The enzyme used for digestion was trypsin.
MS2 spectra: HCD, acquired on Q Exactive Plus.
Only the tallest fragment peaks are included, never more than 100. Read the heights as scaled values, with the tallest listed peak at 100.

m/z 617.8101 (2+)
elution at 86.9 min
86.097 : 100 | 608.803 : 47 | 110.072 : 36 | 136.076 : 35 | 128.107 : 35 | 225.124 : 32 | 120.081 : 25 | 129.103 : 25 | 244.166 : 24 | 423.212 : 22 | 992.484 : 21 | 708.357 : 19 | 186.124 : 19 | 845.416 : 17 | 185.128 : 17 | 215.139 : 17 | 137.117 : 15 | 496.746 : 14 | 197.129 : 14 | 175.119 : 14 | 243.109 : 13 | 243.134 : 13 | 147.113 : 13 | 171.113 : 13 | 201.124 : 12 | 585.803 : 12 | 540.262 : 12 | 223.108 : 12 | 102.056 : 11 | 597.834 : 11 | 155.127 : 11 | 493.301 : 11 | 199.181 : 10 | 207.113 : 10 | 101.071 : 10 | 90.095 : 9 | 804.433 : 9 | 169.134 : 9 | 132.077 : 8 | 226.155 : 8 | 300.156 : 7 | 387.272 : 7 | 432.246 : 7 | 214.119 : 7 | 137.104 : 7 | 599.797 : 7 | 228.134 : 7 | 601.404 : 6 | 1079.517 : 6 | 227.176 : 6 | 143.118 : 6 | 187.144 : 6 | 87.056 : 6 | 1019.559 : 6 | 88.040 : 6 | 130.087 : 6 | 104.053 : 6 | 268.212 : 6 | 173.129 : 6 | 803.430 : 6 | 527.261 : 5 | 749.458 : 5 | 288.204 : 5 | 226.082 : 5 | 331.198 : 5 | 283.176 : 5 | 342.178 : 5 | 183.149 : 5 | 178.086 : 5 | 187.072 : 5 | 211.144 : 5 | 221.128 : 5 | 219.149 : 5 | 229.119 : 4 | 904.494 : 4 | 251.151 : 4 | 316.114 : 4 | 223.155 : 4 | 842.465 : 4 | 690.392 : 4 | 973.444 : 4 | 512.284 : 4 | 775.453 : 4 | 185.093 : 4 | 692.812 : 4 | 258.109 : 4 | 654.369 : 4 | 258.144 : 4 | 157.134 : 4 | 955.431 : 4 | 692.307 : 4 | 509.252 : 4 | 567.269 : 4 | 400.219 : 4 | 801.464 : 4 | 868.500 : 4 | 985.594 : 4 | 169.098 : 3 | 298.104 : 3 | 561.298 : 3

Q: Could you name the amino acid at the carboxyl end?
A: K (lysine).

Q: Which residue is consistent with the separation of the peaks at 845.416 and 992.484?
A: Observed difference: 147.068. Matching residue: phenylalanine (F). Residue mass: 147.068.

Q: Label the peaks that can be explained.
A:
147.113,y1
244.166,y2
331.198,y3
432.246,y4
708.357,y6
845.416,y7
423.212,y7²⁺
992.484,y8
496.746,y8²⁺
1079.517,y9
540.262,y9²⁺
243.134,b2
527.261,b4
129.103,y1-H2O
130.087,y1-NH3
226.155,y2-H2O
225.124,b2-H2O
509.252,b4-H2O
973.444,b8-H2O
128.107,a1
215.139,a2
608.803,precursor-H2O²⁺
185.093,int. SP
86.097,immonium L/I
102.056,immonium E
110.072,immonium H
120.081,immonium F

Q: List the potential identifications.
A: (ac)-LSFHFETSPK
Certainty: probable
Other contenders: nothing close

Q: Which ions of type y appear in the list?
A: y1, y2, y3, y4, y6, y7, y8 and y9.